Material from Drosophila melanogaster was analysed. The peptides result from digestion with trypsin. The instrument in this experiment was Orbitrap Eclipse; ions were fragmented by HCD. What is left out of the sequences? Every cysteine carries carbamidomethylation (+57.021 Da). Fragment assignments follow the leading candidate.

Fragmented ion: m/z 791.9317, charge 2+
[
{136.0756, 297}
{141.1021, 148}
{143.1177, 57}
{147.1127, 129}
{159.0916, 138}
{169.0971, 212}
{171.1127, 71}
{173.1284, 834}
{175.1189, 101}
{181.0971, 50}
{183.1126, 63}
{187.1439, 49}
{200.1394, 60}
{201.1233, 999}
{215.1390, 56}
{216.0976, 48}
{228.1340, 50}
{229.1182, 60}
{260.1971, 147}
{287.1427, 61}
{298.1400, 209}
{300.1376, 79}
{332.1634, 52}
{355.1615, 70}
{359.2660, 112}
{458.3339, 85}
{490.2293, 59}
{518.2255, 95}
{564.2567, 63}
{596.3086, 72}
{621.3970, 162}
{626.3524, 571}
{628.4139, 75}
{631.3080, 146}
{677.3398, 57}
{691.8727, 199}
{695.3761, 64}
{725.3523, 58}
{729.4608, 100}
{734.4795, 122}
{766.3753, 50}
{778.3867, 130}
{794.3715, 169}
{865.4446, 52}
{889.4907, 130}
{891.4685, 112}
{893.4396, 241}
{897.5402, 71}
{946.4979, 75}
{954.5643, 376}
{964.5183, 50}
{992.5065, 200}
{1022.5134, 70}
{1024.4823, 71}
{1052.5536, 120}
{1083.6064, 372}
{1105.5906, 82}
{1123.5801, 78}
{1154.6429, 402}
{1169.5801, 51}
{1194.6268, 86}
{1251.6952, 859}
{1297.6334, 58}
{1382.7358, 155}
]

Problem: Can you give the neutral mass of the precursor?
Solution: With 1.00728 as the proton mass, (m/z − 1.00728) × 2 = 1581.849 Da.

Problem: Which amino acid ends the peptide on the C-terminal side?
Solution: Lysine (K).

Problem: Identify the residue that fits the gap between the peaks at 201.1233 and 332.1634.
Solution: Observed 131.0401, residue mass 131.0405, matched to methionine (M).

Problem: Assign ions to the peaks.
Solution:
136.0756	imm Y
141.1021	int PA-CO
147.1127	y(1)+
169.0971	int PA
173.1284	a(2)+
183.1126	b(2)-H2O+
201.1233	b(2)+
260.1971	y(2)+
298.1400	int PAE
300.1376	int MPA
332.1634	b(3)+
355.1615	int PAEG
359.2660	y(3)+
458.3339	y(4)+
518.2255	int PAEGY
621.3970	y(5)+
626.3524	y(11)++
631.3080	int PAEGYL
691.8727	y(12)++
734.4795	y(6)+
897.5402	y(7)+
954.5643	y(8)+
1083.6064	y(9)+
1154.6429	y(10)+
1251.6952	y(11)+
1382.7358	y(12)+

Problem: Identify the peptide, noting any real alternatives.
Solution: TVMPAEGYLYVVLK
Reliability: secure, 99%